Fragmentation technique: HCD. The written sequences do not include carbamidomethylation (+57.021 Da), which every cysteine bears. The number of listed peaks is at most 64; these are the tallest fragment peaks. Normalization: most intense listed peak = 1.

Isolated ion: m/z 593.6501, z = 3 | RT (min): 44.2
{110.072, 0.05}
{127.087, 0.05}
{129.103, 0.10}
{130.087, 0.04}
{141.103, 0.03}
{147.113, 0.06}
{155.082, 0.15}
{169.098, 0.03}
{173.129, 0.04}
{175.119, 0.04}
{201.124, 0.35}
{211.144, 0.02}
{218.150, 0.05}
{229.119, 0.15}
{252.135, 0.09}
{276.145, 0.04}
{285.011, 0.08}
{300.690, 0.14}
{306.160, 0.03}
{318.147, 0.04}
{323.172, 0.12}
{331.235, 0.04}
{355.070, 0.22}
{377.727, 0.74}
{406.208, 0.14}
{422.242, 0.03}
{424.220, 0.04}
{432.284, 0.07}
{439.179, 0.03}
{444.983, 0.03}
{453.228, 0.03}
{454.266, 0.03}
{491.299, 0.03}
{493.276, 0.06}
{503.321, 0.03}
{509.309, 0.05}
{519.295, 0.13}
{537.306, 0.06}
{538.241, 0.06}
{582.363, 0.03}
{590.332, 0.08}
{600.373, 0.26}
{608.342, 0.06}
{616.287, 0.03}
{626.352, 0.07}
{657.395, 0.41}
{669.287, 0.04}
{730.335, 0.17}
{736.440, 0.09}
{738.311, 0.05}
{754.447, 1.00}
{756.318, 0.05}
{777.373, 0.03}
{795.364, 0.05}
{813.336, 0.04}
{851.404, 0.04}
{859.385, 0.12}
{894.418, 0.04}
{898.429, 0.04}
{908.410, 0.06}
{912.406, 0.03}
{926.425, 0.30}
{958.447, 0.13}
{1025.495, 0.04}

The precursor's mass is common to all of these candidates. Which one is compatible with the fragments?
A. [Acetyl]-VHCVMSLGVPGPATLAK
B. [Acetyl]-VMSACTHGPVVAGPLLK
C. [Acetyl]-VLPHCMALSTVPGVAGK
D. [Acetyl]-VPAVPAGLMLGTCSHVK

Selected: A, [Acetyl]-VHCVMSLGVPGPATLAK. Compare the matched b and y ions: 16 for A, 1 for B, 2 for C and 1 for D.

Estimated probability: 0.99
Ions assigned:
* 754.447 = y8
* 377.727 = y8++
* 657.395 = y7
* 201.124 = y2-NH3
* 926.425 = b8
* 600.373 = y6
* 155.082 = int PG
* 300.690 = y6++
* 323.172 = int PGPA
* 129.103 = y1-H2O
* 252.135 = int PGP
* 736.440 = y8-H2O
* 432.284 = y4
* 537.306 = int PGPATL
* 147.113 = y1
* 908.410 = b8-H2O
* 538.241 = b4
* 110.072 = immonium H
* 218.150 = y2
* 127.087 = int PG-CO
* 738.311 = b6-H2O
* 756.318 = b6
* 669.287 = b5
* 898.429 = a8
* 424.220 = int PGPAT
* 1025.495 = b9
* 318.147 = int VMS
* 331.235 = y3
* 130.087 = y1-NH3
* 454.266 = int PATLA
* 503.321 = y5
* 141.103 = int PA-CO
* 169.098 = int PA
* 439.179 = b3
* 582.363 = y6-H2O